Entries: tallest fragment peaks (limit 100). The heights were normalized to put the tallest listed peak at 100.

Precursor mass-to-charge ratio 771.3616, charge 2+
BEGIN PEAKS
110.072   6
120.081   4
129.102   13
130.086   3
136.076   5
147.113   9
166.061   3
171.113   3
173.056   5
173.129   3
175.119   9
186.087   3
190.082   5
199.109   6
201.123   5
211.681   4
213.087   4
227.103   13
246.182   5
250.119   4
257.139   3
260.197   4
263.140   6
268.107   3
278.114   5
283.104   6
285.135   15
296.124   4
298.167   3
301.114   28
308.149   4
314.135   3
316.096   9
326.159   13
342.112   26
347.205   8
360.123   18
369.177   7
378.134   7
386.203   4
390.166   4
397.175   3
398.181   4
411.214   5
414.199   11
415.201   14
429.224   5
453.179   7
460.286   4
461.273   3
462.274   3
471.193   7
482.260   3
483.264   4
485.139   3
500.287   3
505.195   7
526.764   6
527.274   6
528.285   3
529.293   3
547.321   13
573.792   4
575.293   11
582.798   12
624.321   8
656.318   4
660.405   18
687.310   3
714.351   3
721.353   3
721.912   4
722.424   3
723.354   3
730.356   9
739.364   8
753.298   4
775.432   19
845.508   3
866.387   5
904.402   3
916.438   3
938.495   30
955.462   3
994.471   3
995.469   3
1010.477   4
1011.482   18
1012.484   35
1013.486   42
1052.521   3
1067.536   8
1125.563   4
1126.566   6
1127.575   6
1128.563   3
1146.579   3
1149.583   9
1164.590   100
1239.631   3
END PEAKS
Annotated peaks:
| m/z | ion |
|---|---|
| 136.076 | Y immonium |
| 175.119 | y1 |
| 213.087 | b2-H2O |
| 314.135 | b3-CH4SO |
| 347.205 | y3 |
| 360.123 | b3-H2O |
| 378.134 | b3 |
| 390.166 | int(PEY) |
| 460.286 | y4 |
| 505.195 | int(PEYN(deam)) |
| 547.321 | y5 |
| 573.792 | y10-H2O²⁺ |
| 582.798 | y10²⁺ |
| 624.321 | y11-CH4SO²⁺ |
| 656.318 | y11²⁺ |
| 660.405 | y6 |
| 739.364 | precursor-CH4SO²⁺ |
| 775.432 | y7 |
| 938.495 | y8 |
| 1067.536 | y9 |
| 1146.579 | y10-H2O |
| 1164.590 | y10 |
Proposed peptide: ETM(ox)PEYN(deam)LSITAR 0.99
PTMs: oxidation on M3 and deamidation on N7; Calculated monoisotopic mass: 1540.7079 Da; Error: +0.5 ppm; Matched intensity: 36%; Backbone bonds with an ion: 10 of 12; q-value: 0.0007; Source protein: Protocadherin gamma-C3 (LOC100753238, A0A8C2M398); Measured neutral mass: 1540.709 Da; Order not shown by the fragments: E1-T2, T11-A12

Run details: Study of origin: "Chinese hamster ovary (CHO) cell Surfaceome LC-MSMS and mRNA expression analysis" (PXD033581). Sampled organism(s): Cricetulus griseus. Sample conditions: strain: CHO cells; material: cells; extract: cell surface capture N-glycopeptides (biotin hydrazide, streptavidin, PNGaseF release). The protease here was trypsin. Mass spectrometer used: Q Exactive HF-X.